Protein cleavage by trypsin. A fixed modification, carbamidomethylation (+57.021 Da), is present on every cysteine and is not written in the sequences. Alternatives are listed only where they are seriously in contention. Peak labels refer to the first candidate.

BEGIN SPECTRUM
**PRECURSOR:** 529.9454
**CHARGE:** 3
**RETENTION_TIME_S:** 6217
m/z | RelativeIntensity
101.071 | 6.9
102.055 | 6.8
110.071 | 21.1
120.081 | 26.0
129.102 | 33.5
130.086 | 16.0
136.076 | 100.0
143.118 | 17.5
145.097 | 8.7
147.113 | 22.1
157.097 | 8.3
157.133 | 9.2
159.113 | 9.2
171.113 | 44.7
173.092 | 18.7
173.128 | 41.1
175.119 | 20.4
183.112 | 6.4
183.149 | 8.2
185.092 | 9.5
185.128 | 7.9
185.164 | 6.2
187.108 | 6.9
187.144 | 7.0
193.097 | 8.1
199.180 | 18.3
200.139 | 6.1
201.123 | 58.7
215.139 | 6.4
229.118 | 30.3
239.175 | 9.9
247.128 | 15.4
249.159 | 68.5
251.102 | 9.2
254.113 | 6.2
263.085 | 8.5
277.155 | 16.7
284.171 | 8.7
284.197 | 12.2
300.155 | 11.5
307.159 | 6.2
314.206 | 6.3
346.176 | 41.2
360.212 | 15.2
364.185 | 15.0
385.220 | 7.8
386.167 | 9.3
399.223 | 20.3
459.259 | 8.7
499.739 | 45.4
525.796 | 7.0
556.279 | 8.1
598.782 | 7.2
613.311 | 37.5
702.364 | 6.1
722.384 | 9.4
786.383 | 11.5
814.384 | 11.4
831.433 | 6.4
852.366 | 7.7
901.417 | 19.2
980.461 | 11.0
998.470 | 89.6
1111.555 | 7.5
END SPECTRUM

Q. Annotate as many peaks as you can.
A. immonium H at 110.071, y1-H2O at 129.102, y1-NH3 at 130.086, immonium Y at 136.076, y1 at 147.113, int PS-CO at 157.097, int SI-CO at 173.128, int SI-H2O at 183.112, int PS at 185.092, int SI at 201.123, a2 at 249.159, int YS at 251.102, b2 at 277.155, y2 at 284.171, y5^2 at 307.159, int SII at 314.206, b3-H2O at 346.176, b3 at 364.185, y3 at 385.220, int PSSN at 386.167, b4-H2O at 459.259, y9^2 at 499.739, y10^2 at 556.279, y5 at 613.311, y7 at 814.384, y8 at 901.417, y9-H2O at 980.461, y9 at 998.470, y10 at 1111.555

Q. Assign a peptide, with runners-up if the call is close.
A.
#1 IYSIIPSSNPMTHK | firm, 99%

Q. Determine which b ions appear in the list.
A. b2 and b3.

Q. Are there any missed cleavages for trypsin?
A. There are none.